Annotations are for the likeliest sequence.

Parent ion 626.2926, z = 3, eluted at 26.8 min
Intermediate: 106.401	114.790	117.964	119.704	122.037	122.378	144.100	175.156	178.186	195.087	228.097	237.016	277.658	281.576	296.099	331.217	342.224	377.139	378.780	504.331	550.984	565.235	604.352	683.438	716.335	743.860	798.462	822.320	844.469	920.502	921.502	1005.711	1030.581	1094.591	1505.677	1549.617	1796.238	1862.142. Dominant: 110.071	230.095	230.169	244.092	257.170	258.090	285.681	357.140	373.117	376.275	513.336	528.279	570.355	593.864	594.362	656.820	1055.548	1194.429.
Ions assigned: 110.071 [imm(H)]; 195.087 [internal GH]; 228.097 [b2]; 230.095 [internal PC(cam)-28]; 230.169 [cleaved tag]; 244.092 [internal NE]; 257.170 [y2(2+)]; 258.090 [internal PC(cam)]; 285.681 [y3(2+)]; 342.224 [y4(2+)]; 357.140 [b3]; 373.117 [internal PC(cam)D]; 376.275 [y1]; 513.336 [y2]; 528.279 [y7(2+)]; 565.235 [b5]; 570.355 [y3]; 656.820 [y9(2+)]; 683.438 [y4]; 798.462 [y5]; 822.320 [b7]; 1055.548 [y7]; 1194.429 [b10]
Call: (ac)-ANEAHPC(cam)PC(cam)DIGHK(tmt) (0.99)
Formula: C75[13C]4H122N23[15N]O25S2
Theoretical neutral mass: 1875.8559 Da
Precursor error: +0.0 ppm
Matched intensity: 62%
Bonds covered: 9 of 13
Species: Felis catus
Neutral mass: 1875.856 Da
Stretches of unproven order: A1-N2, A4-H5, P6-C7, P8-C9

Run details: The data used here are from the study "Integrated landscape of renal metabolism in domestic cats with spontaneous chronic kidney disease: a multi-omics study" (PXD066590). The biological source of the sample is Felis catus. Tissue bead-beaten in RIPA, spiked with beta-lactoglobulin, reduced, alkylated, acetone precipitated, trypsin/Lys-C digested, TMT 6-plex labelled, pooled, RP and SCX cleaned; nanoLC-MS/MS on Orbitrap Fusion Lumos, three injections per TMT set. Recorded for this sample: material: kidney cortex. Proteolytic enzyme: trypsin. Instrument for these spectra: Orbitrap Fusion Lumos.